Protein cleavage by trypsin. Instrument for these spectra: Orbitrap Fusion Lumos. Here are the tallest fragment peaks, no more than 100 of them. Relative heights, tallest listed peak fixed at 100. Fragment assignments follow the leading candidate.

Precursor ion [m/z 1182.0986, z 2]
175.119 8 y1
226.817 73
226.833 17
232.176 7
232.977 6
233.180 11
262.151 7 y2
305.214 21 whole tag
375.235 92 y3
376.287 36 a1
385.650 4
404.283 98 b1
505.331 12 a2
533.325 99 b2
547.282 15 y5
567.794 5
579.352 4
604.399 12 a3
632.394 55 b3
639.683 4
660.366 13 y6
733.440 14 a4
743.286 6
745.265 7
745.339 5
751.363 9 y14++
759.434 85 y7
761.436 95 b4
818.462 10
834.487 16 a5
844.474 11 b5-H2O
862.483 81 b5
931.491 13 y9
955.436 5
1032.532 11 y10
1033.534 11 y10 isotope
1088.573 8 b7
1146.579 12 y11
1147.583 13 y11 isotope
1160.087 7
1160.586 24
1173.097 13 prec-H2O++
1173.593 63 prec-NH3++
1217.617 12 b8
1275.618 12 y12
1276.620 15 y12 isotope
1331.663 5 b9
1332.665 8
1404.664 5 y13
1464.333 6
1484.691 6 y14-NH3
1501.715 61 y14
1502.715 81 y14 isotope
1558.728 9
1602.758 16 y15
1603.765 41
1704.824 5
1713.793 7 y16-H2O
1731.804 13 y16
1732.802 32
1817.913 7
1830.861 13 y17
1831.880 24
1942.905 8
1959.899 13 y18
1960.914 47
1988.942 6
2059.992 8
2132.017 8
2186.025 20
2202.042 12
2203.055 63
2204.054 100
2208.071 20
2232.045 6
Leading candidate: (tmtpro)-VEVETPEENTGDVIGDLSR (99%)
Modifications: a TMTpro tag on the N-terminus
Precursor error: +0.1 ppm
Bond coverage: 16 of 18
Residues whose order the peaks leave open: G11-D12, G15-D16